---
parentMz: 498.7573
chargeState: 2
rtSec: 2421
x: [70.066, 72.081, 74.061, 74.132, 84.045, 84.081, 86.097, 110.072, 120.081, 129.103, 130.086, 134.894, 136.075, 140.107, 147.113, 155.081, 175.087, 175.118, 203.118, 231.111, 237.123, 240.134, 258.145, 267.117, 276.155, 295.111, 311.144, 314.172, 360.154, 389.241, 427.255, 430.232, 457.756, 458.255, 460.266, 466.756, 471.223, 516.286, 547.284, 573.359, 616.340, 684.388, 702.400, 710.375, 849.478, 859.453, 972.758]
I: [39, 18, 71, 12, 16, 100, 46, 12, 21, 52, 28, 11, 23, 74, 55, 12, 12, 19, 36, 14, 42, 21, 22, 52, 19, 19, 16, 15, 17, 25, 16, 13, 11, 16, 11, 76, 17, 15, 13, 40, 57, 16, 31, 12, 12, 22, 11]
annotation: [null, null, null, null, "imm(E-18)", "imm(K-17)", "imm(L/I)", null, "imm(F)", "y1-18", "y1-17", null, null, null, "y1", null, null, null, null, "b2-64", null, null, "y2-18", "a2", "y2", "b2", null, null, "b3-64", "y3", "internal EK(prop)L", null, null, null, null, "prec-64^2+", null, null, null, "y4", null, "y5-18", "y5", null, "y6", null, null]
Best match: M(ox)FEK(prop)LEK [fairly high, 90%]
PTMs: oxidation on M1 and propionylation on K4
Chemical formula: C45H73N9O14S
Monoisotopic mass: 995.4998 Da
Error: +0.3 ppm
Measured neutral mass: 995.500 Da

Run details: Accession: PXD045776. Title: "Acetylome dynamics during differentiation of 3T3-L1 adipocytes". The sample was taken from Mus musculus. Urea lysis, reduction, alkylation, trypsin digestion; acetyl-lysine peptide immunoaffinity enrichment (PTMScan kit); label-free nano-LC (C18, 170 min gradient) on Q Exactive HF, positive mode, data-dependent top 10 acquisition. Recorded for this sample: strain: 3T3-L1; material: differentiating adipocyte cells; extract: acetyl-lysine peptide immunoaffinity enrichment. Proteins were proteolysed with trypsin. Source instrument: Q Exactive HF.